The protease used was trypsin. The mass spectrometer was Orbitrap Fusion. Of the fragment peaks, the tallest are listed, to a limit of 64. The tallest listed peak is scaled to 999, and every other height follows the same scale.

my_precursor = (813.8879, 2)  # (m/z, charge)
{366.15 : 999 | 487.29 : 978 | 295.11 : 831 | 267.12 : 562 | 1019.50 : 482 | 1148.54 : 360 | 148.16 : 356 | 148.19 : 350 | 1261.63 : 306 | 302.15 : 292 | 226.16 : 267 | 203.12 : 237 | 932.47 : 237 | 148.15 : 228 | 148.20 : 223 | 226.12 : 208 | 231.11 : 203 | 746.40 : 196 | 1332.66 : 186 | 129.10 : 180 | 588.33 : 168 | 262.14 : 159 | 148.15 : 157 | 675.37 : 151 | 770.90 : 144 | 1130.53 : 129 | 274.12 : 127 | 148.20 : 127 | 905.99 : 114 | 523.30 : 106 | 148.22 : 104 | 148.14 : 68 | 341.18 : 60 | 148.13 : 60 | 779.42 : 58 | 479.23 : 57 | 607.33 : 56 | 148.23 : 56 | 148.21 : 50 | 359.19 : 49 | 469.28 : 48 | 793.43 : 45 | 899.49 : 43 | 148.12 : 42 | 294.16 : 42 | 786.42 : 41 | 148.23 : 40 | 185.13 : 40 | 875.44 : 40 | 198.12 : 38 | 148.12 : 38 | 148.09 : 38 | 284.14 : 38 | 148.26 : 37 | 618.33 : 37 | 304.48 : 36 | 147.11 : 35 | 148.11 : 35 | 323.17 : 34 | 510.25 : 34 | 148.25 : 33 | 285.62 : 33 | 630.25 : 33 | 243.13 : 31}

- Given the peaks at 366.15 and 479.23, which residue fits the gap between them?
  The gap equals 113.08 and corresponds to leucine or isoleucine (L/I), which has a residue mass of 113.08.

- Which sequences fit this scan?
  M[Oxidation]FALESGEASTPKDK
Confidence: high

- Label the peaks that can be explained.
  147.11 y1
262.14 y2
487.29 y4
588.33 y5
675.37 y6
746.40 y7
875.44 y8
932.47 y9
1019.50 y10
510.25 y10++
1148.54 y11
1261.63 y12
1332.66 y13
295.11 b2
366.15 b3
479.23 b4
129.10 y1-H2O
469.28 y4-H2O
1130.53 y11-H2O
231.11 b2-CH4SO
302.15 b3-CH4SO
267.12 a2
185.13 internal-AL
226.16 internal-PK
243.13 internal-LE
341.18 internal-PKD